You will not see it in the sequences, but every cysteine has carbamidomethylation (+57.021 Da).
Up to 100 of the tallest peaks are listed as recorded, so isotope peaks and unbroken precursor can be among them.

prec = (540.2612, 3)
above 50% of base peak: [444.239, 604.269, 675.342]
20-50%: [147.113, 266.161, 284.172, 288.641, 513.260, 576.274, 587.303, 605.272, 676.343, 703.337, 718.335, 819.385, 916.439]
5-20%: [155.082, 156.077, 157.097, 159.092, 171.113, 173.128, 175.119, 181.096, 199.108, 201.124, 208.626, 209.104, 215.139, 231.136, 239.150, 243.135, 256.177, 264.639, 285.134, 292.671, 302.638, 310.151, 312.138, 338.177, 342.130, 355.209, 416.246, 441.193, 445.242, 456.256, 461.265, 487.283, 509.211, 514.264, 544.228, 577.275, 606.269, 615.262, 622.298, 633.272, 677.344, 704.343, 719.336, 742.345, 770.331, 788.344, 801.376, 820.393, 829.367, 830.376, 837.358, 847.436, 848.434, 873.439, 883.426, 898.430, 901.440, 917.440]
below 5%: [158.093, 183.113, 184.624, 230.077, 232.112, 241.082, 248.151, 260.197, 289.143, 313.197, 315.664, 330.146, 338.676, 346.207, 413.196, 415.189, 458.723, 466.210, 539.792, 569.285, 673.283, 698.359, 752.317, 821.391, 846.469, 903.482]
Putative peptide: VRGMCVPTMMTAHK
How sure: confident
Modified residues: only the fixed ones; Calculated monoisotopic mass: 1617.7612 Da; Backbone bonds with an ion: 11 of 13; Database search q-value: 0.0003; Observed mass: 1617.762 Da; Residues whose order the peaks leave open: V1-R2
Fragment matches: 147.11 y1+ | 171.11 int PT-CO | 181.10 int PT-H2O | 199.11 int PT | 209.10 int AH | 239.15 b2-NH3+ | 256.18 b2+ | 266.16 y2-H2O+ | 284.17 y2+ | 302.64 b5++ | 310.15 int TAH | 312.14 int PTM-H2O | 313.20 b3+ | 330.15 int PTM | 355.21 y3+ | 416.25 a4+ | 441.19 int MTAH | 444.24 b4+ | 445.24 b4+ M+1 | 456.26 y4+ | 458.72 y8++ | 569.29 y5-H2O+ | 576.27 a5+ | 577.28 a5+ M+1 | 604.27 b5+ | 605.27 b5+ M+1 | 606.27 b5+ M+2 | 633.27 int PTMMTA | 675.34 a6+ | 676.34 a6+ M+1 | 677.34 a6+ M+2 | 703.34 b6+ | 704.34 b6+ M+1 | 718.34 y6+ | 719.34 y6+ M+1 | 801.38 y7-H2O+ | 819.39 y7+ | 820.39 y7+ M+1 | 821.39 y7+ M+2 | 873.44 a8+ | 883.43 b8-H2O+ | 898.43 y8-H2O+ | 901.44 b8+ | 916.44 y8+ | 917.44 y8+ M+1

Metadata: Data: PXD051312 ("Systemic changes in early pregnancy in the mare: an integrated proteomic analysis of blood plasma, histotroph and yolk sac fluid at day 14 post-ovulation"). The sample derives from Equus caballus. The study examines systemic proteome changes in early equine pregnancy by comparing blood plasma from pregnant and non-pregnant Thoroughbred mares at day 14 after ovulation. Plasma results were aligned with proteomes of uterine fluid (histotroph) and conceptus yolk sac fluid from 14-day pregnant mares. For digestion, trypsin was used. Fragmented using HCD.